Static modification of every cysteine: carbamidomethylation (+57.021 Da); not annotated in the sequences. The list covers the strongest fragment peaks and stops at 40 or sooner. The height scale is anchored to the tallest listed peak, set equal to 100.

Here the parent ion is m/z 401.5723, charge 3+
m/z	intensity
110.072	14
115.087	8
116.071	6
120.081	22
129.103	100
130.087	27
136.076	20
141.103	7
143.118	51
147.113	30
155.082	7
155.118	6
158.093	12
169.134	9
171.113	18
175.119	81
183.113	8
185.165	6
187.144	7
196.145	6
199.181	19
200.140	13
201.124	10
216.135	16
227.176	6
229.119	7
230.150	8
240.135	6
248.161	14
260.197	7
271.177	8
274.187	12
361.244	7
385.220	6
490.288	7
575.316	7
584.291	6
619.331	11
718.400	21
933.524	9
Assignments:
y1 +K: 147.113
y2 +T: 248.161
y3 +L: 361.244
y4 +E: 490.288
y5 +E: 619.331
y6 +V: 718.400
y8 +SK: 933.524
b2 +VA: 171.113
y1-H2O: 129.103
y1-NH3: 130.087
y2-H2O: 230.150
y2-NH3^2: 116.071
a2: 143.118
Possible identities:
1) VAVSKVEELTK | confident, 99%
Mods: none | Chemical formula: C53H95N13O18 | Explained intensity: 48% | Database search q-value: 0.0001 | Organism: Mus musculus | Precursor neutral mass: 1201.695 Da | Order taken from the database: V1-A2, S4-K5

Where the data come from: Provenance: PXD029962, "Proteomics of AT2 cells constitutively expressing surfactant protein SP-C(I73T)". The sample was obtained from Mus musculus. The digest was prepared with trypsin. The instrument in this experiment was Q Exactive HF; ions were fragmented by HCD.